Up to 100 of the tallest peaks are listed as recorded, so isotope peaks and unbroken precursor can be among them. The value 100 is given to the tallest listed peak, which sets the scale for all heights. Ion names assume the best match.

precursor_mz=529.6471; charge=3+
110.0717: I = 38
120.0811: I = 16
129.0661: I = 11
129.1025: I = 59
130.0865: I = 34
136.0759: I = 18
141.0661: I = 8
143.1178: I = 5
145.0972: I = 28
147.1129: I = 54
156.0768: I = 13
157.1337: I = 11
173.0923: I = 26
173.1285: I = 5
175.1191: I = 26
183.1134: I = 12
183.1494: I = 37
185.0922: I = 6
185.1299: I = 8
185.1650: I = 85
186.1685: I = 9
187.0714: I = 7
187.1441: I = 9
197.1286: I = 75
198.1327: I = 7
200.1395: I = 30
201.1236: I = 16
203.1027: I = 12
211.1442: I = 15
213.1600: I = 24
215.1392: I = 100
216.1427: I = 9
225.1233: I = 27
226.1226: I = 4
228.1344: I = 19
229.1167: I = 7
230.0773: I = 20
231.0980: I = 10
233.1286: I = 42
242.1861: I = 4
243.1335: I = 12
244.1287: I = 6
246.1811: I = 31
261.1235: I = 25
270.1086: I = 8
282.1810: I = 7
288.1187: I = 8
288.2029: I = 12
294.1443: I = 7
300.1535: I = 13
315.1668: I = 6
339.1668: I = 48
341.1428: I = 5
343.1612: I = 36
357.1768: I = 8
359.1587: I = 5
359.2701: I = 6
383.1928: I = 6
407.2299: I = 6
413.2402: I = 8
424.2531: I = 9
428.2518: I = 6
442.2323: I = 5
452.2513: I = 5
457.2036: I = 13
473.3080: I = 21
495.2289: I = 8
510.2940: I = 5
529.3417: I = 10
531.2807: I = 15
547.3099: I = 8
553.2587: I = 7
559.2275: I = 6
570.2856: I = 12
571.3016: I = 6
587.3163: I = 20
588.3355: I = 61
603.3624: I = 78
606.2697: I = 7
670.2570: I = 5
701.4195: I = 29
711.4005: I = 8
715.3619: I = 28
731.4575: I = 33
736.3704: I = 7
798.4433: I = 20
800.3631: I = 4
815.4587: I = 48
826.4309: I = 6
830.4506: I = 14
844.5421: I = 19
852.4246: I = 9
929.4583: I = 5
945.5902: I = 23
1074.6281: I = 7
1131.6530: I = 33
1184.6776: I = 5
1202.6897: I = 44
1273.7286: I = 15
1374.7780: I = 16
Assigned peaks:
mz,ion
175.1191,y1
603.3624,y5
731.4575,y6
844.5421,y7
945.5902,y8
1074.6281,y9
1131.6530,y10
1202.6897,y11
1273.7286,y12
1374.7780,y13
213.1600,b2
1184.6776,y11-H2O
185.1650,a2
244.1287,internal TAA
270.1086,internal GET-H2O
288.1187,internal GET
359.1587,internal AGET
120.0811,immonium F
186.1685,a2 iso1
Assignment: LVTAAGETLKPFLAR (99%)
Elemental formula: C73H123N19O20
Matched intensity: 24%

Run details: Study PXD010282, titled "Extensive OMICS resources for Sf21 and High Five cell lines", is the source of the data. The study's record names Spodoptera frugiperda and Trichoplusia ni. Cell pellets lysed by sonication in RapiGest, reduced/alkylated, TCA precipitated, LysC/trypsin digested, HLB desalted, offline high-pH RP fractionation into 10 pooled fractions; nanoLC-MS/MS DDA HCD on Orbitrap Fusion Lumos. Sample conditions: strain: Sf21; material: cells; extract: tryptic peptides, high pH reversed-phase prefractionated; method: MaxQuant Andromeda peak list, HCD FTMS. Digest: trypsin. Peaks come from MaxQuant's processed lists, in which most multiply charged fragments are given as 1+.